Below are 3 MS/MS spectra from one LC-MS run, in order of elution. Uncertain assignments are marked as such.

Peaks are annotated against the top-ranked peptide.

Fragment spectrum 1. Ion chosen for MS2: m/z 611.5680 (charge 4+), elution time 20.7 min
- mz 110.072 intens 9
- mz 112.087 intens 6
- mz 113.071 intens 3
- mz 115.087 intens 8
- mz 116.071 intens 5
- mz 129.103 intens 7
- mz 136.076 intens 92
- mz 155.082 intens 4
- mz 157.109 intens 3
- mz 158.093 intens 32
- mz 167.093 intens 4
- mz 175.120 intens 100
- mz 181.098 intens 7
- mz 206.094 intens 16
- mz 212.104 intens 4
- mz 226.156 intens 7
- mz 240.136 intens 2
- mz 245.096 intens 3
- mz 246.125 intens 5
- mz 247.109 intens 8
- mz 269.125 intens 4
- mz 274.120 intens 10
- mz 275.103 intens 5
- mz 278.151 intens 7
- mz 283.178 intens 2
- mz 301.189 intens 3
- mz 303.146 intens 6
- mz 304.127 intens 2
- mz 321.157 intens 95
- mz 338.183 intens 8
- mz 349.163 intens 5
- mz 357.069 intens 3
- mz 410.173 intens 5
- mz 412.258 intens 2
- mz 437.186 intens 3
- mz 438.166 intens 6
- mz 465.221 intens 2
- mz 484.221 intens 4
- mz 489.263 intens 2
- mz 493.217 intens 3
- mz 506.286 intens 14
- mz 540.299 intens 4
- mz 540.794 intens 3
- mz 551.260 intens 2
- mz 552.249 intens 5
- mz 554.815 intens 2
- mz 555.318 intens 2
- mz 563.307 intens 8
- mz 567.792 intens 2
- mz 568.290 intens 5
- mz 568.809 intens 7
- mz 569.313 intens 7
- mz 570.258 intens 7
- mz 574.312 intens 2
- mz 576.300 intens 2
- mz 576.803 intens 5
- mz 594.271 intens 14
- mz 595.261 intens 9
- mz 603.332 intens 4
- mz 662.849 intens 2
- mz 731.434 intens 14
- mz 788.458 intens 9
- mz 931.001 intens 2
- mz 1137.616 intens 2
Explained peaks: y1 175.120; y4 506.286; y6 731.434; y10²⁺ 568.809; y12²⁺ 662.849; b2 245.096; y1-H2O 157.109; y1-NH3 158.093; y4-NH3 489.263; b2-CH4SO 181.098; a3 274.120; internal PGG 212.104; internal PGGG 269.125; internal GPK 283.178; internal GH[+57.0215]P 349.163; imm(H) 110.072; imm(R-NH3) 112.087; y10²⁺ 13C 569.313
Sequence: M[+15.9949]PGGPKPGGGPGLSTPGGH[+57.0215]PKPPHR
Confidence: 25%
Alternatives: none in contention

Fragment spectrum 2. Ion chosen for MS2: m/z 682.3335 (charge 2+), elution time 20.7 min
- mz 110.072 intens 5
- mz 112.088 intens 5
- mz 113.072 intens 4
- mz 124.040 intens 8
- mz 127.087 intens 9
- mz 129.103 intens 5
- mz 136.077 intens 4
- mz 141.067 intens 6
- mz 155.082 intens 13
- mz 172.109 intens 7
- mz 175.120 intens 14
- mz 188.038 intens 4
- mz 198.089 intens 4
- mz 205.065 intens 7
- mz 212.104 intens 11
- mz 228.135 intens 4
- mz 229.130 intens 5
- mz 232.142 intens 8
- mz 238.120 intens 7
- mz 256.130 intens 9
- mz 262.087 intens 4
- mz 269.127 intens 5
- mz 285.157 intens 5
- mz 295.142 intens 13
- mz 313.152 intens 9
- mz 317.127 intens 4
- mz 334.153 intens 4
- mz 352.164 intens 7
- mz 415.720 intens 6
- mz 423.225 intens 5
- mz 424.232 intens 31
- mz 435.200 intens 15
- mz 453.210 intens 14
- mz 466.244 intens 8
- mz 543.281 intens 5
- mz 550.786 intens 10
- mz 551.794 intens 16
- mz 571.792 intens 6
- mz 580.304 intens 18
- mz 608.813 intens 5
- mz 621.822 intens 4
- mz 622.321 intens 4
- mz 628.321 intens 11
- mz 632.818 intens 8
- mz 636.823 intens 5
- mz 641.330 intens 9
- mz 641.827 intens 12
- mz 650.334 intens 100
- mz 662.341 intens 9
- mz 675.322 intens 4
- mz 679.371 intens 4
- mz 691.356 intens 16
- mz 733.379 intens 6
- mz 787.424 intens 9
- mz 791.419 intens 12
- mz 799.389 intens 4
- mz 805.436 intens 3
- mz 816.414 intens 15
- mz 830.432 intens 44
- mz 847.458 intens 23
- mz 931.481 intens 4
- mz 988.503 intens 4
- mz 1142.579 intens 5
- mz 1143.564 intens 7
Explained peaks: y1 175.120; y2 232.142; y6 679.371; y8 847.458; y8²⁺ 424.232; y11²⁺ 551.794; y12²⁺ 580.304; b2 205.065; b3 262.087; y6-NH3 662.341; y7-NH3 733.379; y8-NH3 830.432; y8-NH3²⁺ 415.720; y9-NH3 931.481; y9-NH3²⁺ 466.244; y10-NH3 988.503; y11-NH3²⁺ 543.281; y12-NH3 1142.579; y12-NH3²⁺ 571.792; b2-CH4SO 141.067; b3-CH4SO 198.089; b4-CH4SO 295.142; b5-CH4SO 352.164; b6-CH4SO 453.210; parent-CH4SO²⁺ 650.334; internal GPG 212.104; internal PGT-H2O 238.120; internal PGT 256.130; internal GPGT 313.152; imm(R-NH3) 112.088; imm(Y) 136.077
Sequence: GM[+15.9949]GPGTPAGYGR[+14.0157]GR
Confidence: 35%
Alternatives: none in contention

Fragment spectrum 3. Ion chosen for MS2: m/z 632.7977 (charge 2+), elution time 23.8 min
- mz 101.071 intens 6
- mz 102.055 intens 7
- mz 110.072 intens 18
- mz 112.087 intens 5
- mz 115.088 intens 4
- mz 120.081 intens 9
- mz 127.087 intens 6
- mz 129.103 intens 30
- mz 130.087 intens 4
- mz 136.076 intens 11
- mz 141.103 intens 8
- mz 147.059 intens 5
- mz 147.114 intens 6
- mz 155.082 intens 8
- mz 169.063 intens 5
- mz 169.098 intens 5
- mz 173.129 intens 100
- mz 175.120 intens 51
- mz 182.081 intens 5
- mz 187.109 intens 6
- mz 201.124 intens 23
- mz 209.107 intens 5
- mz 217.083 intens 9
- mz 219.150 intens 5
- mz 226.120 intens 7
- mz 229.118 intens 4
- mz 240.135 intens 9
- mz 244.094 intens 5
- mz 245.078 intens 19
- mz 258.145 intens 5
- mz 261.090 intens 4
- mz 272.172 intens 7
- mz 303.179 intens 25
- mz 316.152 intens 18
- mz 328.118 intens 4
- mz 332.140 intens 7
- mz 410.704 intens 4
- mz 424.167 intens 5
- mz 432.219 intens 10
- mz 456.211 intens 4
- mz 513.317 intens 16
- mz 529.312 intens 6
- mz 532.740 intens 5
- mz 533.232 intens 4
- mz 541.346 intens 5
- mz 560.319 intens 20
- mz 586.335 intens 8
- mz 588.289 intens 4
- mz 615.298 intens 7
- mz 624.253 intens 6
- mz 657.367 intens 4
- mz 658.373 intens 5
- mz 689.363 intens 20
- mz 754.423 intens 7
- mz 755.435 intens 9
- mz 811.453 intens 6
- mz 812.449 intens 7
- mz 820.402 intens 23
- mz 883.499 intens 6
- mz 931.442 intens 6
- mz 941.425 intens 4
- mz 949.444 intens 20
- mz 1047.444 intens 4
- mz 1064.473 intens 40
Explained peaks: y1 175.120; y2 303.179; y3 432.219; y4 560.319; y5 689.363; y6 820.402; y6²⁺ 410.704; y7 949.444; y8 1064.473; y8²⁺ 532.740; b2 201.124; b3 316.152; y7-H2O 931.442; y8-NH3 1047.444; a2 173.129; internal DE-CO 217.083; internal LD 229.118; internal EK-H2O 240.135; internal DE 245.078; internal EK 258.145; internal EM 261.090; imm(Q) 101.071; imm(E) 102.055; imm(R-NH3) 112.087
Sequence: SLDEMEKQ[+0.9840]QR
Confidence: 90%
Alternatives: SLDEMEKQQ[+0.9840]R - 5%
The site of the modification is ambiguous.

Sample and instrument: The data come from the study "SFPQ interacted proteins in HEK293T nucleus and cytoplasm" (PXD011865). The biological material was derived from Homo sapiens. Nuclear and cytoplasmic fractionation of HEK293T cells with a commercial kit; anti-SFPQ immunoprecipitation with protein G magnetic beads, elution by boiling in SDS buffer; LC-MS/MS on LTQ Orbitrap Elite. Sample details: strain: HEK293T; material: nuclear fraction; extract: anti-SFPQ immunoprecipitation. Protein cleavage by trypsin. Fragment spectra were generated by HCD and measured on LTQ Orbitrap Elite.